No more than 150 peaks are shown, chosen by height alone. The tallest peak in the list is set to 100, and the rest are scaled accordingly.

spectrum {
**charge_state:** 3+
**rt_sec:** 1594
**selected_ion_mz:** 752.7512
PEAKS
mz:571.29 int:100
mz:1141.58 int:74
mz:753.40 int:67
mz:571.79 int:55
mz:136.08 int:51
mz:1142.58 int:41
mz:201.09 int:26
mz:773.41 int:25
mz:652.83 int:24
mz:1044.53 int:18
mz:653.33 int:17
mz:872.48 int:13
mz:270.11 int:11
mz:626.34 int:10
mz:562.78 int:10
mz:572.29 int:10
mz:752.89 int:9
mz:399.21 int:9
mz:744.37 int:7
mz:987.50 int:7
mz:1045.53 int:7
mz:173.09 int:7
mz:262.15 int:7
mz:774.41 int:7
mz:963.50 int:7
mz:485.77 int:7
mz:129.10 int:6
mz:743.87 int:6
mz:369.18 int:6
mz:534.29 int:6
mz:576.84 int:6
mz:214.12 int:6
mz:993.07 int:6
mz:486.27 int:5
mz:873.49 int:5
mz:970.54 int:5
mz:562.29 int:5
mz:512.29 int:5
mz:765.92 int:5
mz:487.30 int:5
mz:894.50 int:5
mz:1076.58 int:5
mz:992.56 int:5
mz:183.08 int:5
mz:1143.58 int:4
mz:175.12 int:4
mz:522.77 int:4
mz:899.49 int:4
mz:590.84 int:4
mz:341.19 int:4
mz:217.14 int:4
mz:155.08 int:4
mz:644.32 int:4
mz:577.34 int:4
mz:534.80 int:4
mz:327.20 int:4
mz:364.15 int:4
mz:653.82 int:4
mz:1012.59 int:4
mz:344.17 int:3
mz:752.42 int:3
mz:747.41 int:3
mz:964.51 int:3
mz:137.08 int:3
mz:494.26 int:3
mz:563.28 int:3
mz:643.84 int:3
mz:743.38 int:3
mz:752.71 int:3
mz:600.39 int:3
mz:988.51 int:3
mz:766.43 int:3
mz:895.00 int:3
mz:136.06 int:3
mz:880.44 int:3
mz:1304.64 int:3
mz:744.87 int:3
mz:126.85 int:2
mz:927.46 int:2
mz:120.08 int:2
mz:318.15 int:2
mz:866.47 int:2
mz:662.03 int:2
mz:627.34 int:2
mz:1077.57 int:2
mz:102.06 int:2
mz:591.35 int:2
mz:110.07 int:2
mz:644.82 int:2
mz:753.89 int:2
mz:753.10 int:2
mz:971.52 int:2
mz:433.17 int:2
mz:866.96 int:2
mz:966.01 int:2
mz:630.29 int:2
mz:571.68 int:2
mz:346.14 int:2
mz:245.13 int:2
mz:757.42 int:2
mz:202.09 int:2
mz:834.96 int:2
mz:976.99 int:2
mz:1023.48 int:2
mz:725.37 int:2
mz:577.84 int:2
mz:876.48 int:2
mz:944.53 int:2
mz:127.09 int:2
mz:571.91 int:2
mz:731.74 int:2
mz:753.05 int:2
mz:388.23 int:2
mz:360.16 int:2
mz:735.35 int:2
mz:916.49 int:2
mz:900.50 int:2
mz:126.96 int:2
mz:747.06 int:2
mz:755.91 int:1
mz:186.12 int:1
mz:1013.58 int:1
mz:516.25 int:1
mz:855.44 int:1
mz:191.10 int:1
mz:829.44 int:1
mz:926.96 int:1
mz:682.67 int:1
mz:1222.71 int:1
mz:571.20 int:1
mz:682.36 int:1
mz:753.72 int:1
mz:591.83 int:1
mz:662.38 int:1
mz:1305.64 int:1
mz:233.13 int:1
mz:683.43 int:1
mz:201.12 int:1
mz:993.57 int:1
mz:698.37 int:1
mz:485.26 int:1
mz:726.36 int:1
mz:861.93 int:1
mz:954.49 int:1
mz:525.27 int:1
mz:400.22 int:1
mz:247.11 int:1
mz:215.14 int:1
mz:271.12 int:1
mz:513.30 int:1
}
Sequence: VNIVVHGHNPLLSEM[Oxidation]IVAAAR
How sure: fairly high, 90%
Mods: oxidation on M15 | Chemical formula: C99H166N30O28S | Calculated monoisotopic mass: 2255.2209 Da | Precursor neutral mass: 2255.232 Da | Order not shown by the fragments: V1-N2, H6-N9, S13-E14
Annotated peaks: y1 +R 175.12; y4 +AAA 388.23; y5 +V 487.30; y6 +I 600.39; y7 +M[Oxidation] 747.41; y9 +SE 963.50; y10 +L 1076.58; y16++ 866.47; b2 +VN 214.12; b3 +I 327.20; b9 970.54; b9++ 485.77; b10++ +P 534.29; b11++ +L 590.84; y7-CH4SO 683.43; y10-CH4SO 1012.59; b16-H2O++ 876.48; a2 186.12; immonium E 102.06; immonium H 110.07; b9++ isotope 486.27; b10++ isotope 534.80; y16++ isotope 866.96; y9 isotope 964.51; y10 isotope 1077.57
Further peaks fit a co-eluting peptide: EAYPGDVFNLHSR/2 at m/z 752.87, with b2 201.09; y2 262.15; b3 364.15; y3 399.21; y4 512.29; y5 626.34; y6 773.41; y7 872.48; y9 1044.53; y10 1141.58

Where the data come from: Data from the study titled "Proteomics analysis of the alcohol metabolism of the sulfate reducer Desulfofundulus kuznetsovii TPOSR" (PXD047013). The material is from Desulfofundulus sp. TPOSR. Conditions of this sample: strain: TPOSR (DSM 110707); genome: GCF_011393055.1; material: cells; treatment: lactate (20 mM) as electron donor; time: mid-exponential phase. Digestion was done with trypsin. Instrument: Orbitrap Exploris 480, HCD.